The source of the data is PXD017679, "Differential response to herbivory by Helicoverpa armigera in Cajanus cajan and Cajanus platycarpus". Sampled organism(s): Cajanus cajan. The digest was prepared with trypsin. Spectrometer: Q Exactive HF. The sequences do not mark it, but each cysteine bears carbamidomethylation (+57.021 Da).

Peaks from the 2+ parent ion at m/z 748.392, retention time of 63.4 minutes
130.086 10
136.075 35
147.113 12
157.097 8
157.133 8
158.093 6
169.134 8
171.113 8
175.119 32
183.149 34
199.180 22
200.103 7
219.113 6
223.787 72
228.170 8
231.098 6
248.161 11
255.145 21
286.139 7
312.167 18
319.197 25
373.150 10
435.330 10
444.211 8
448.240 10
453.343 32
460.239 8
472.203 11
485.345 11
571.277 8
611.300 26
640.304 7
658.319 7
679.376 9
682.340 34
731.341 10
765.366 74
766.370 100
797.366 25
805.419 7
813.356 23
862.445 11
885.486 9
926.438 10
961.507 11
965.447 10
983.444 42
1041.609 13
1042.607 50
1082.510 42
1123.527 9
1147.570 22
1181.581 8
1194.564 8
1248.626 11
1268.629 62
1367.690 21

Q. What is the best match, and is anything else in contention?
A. KVSVVWDAYEATK (99%)

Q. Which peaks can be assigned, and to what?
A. y1-NH3 at 130.09, immonium Y at 136.08, y1 at 147.11, b2 at 228.17, y2 at 248.16, y3 at 319.20, internal WDA at 373.15, y4 at 448.24, y5 at 611.30, y6 at 682.34, y7 at 797.37, b8 at 885.49, y8 at 983.44, y9 at 1082.51, y10 at 1181.58, b11 at 1248.63, y12 at 1367.69

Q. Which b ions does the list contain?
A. b2, b8 and b11.

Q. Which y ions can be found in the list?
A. y1, y2, y3, y4, y5, y6, y7, y8, y9, y10 and y12.

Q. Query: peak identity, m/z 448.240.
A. Identity of m/z 448.240: y4 - the last 4 residues (EATK), charge 1+.

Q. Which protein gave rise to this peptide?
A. UDP-glucose 6-dehydrogenase (KK1_022783, A0A151SZZ3), residues 335 to 347 (not unique: other genes encoding it, 1).